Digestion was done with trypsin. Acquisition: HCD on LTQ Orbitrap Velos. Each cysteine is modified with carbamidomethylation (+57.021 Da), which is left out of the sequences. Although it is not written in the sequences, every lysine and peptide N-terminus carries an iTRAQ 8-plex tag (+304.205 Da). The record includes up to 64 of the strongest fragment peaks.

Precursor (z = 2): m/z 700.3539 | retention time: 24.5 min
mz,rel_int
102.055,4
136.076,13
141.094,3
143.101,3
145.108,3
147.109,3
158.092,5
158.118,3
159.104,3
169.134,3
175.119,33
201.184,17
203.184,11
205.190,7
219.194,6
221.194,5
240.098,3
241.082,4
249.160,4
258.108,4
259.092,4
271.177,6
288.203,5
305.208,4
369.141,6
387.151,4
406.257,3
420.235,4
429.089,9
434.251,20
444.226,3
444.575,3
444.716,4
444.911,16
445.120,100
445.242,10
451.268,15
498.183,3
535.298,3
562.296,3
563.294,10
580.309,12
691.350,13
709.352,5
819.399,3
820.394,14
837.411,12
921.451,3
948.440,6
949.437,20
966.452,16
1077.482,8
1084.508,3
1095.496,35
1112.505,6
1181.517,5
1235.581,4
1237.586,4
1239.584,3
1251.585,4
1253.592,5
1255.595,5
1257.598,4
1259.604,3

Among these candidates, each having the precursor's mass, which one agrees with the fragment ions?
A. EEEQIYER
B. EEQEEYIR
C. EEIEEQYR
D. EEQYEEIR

EEQEEYIR, listed as B.

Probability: 0.99
Ion assignments: 102.055 -> imm E | 136.076 -> imm Y | 158.092 -> y1-17 | 175.119 -> y1 | 240.098 -> internal-EQ-18 | 241.082 -> internal-EE-18 | 258.108 -> internal-EQ | 259.092 -> internal-EE | 271.177 -> y2-17 | 288.203 -> y2 | 305.208 -> cleaved tag | 369.141 -> internal-EQE-18 | 387.151 -> internal-EQE | 406.257 -> a1 | 434.251 -> b1 | 451.268 -> y3 | 535.298 -> a2 | 562.296 -> y4-18 | 563.294 -> b2 | 580.309 -> y4 | 691.350 -> b3 | 709.352 -> y5 | 819.399 -> y6-18 | 820.394 -> b4 | 837.411 -> y6 | 921.451 -> a5 | 948.440 -> y7-18 | 949.437 -> b5 | 966.452 -> y7 | 1084.508 -> a6 | 1112.505 -> b6